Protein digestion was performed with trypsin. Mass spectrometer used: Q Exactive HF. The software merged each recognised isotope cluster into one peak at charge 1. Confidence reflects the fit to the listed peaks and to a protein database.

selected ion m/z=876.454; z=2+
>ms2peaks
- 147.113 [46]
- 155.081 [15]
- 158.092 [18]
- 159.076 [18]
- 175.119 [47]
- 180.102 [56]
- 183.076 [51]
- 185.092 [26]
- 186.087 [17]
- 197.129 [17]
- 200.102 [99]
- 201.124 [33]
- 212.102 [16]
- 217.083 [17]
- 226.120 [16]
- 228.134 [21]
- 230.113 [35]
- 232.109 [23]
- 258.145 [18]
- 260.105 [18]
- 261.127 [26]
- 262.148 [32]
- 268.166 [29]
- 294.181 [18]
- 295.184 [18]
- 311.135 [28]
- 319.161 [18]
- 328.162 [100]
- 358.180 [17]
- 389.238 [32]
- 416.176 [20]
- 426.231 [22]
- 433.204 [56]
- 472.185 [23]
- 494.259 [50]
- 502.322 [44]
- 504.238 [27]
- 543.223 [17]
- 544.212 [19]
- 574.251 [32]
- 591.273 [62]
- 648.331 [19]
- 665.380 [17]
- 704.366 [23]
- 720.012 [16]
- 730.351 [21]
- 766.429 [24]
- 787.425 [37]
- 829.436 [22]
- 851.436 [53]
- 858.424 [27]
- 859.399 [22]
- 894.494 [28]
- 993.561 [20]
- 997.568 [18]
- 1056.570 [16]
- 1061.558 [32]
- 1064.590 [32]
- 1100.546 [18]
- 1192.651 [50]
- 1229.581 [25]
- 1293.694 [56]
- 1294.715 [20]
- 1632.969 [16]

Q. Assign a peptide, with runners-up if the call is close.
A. AQQMTGAAVQTYLLEK 99%

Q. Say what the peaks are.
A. 147.113 y1, 389.238 y3, 502.322 y4, 665.380 y5, 766.429 y6, 894.494 y7, 993.561 y8, 1064.590 y9, 1192.651 y11, 1293.694 y12, 200.102 b2, 328.162 b3, 858.424 b9, 258.145 y2-H2O, 704.366 y13-NH3²⁺, 183.076 b2-NH3, 311.135 b3-NH3, 543.223 b5-NH3, 212.102 int TGA-H2O, 230.113 int TGA

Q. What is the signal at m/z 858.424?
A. That's b9 at m/z 858.424, in other words the first 9 residues (AQQMTGAAV), charge 1+.

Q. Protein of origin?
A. Unconventional myosin-XIX (MYO19, Q96H55), residues 207 to 222.

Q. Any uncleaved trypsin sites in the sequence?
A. None.

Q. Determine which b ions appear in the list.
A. b2, b3 and b9.